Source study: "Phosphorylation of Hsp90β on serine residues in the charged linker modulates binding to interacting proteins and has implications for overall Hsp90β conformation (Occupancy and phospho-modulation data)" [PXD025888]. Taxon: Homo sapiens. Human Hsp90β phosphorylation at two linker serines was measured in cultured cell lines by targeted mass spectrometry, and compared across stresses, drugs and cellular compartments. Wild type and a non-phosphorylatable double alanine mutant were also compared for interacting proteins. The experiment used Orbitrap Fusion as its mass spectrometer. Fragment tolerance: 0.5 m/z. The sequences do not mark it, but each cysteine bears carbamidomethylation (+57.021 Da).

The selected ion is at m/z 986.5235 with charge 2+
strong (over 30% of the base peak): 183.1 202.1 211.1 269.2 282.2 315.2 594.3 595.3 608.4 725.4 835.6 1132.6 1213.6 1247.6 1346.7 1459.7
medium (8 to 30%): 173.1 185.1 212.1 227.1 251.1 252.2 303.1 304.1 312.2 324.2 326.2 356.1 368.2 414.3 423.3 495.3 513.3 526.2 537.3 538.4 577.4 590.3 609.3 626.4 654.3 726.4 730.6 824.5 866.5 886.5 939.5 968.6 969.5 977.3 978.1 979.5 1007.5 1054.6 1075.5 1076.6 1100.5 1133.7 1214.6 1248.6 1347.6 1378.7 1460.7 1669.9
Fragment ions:
m/z 269.2: y2 +NK(+8.01)
m/z 368.2: y3 +V
m/z 594.3: y5 +PE
m/z 824.5: y7 +VM
m/z 939.5: y8 +D
m/z 1075.5: y9 +K(+8.01)
m/z 538.4: y9^2
m/z 1132.6: y10 +G
m/z 1247.6: y11 +D
m/z 1346.7: y12 +V
m/z 1459.7: y13 +L
m/z 730.6: y13^2
m/z 1669.9: y15 +PI
m/z 835.6: y15^2
m/z 202.1: b2 +SN
m/z 303.1: b3 +T
m/z 513.3: b5 +PI
m/z 626.4: b6 +L
m/z 1378.7: b13
m/z 251.1: y2-H2O
m/z 252.2: y2-NH3
m/z 185.1: b2-NH3
m/z 495.3: b5-H2O
m/z 608.4: b6-H2O
m/z 725.4: y6 or b7
m/z 595.3: y5 isotope
m/z 1133.7: y10 isotope
m/z 1248.6: y11 isotope
m/z 1347.6: y12 isotope
m/z 1460.7: y13 isotope
Top candidate: SNTPILVDGK(+8.01)DVMPEVNK(+8.01), probability 0.99
Mods: a heavy SILAC label on K10 and a heavy SILAC label on K18
Theoretical neutral mass: 1971.0318 Da
Bonds covered: 12 of 17
Taxon: Homo sapiens
Measured neutral mass: 1971.032 Da
Residues whose order the peaks leave open: S1-N2, P4-I5, V12-M13, P14-E15, N17-K18